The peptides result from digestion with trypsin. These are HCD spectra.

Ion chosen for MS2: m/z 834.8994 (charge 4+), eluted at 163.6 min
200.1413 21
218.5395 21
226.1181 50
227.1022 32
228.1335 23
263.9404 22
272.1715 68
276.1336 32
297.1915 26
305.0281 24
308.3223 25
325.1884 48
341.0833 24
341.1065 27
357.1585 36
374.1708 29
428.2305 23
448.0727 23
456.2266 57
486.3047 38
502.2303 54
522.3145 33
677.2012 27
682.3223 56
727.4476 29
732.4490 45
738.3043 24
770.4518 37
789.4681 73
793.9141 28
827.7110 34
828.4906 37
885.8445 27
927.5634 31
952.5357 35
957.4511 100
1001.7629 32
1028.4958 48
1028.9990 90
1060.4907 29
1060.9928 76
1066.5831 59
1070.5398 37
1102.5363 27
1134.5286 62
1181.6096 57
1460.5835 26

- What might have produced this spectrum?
  #1 MPAGVPEFQIFPSM(+15.99)SDYNKDNYGPIHIPR	0.98

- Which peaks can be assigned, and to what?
  - b9, 957.45
- y18-CH4SO 2+ 13C, 1029.00
- y7, 789.47
- y2, 272.17
- y9, 1066.58
- b5, 456.23
- y10, 1181.61
- b7, 682.32
- PEFQ internal, 502.23
- PAG internal, 226.12
- y18-CH4SO 2+, 1028.50
- PAGV internal, 325.19
- y6, 732.45
- b10, 1070.54
- b4, 357.16
- y8, 952.54
- y4, 522.31
- y18 2+, 1060.49
- PEF internal, 374.17
- y13 2+, 793.91
- a5, 428.23
- AGV internal, 228.13

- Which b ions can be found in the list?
  b4, b5, b7, b9 and b10.

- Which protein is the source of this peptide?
  Signal peptidase I (lepB, Q8KCH1), residues 140 to 168.

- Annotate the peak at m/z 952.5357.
  The annotation at m/z 952.5357 is y8, which stands for the last 8 residues (YGPIHIPR), charge 1+.